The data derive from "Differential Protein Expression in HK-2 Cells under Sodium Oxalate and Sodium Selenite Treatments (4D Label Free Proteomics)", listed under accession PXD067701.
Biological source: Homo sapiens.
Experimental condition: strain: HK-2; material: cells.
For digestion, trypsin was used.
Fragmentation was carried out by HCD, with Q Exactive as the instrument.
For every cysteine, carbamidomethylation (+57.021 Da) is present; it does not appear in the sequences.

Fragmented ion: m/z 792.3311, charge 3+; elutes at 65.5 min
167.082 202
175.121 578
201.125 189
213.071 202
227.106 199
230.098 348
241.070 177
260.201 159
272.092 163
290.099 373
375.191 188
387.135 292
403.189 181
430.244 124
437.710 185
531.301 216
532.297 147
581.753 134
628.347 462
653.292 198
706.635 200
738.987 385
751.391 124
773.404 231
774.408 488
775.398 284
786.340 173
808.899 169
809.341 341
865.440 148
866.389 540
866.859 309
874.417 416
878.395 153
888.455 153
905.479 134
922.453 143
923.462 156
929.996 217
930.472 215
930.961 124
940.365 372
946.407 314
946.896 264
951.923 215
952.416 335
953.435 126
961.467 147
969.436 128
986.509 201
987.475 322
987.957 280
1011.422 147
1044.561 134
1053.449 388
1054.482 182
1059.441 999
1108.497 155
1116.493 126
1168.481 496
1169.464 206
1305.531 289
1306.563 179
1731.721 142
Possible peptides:
  CPPECPESLHDLMCQCWR - 0.90
Calculated monoisotopic mass: 2373.9421 Da | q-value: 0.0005 | Protein match: Proto-oncogene tyrosine-protein kinase Src (SRC, P12931) | Location: 486-503 | Termini: one end was not made by the enzyme
Ions assigned: y1 175.121, a2 230.098, int(PEC) 387.135, y16+++ 706.635, y17+++ 738.987, y12-NH3++ 809.341, y13++ 866.389, y6 940.365, y14++ 946.407, y7 1053.449, y16++ 1059.441, y8 1168.481, y9 1305.531, y13 1731.721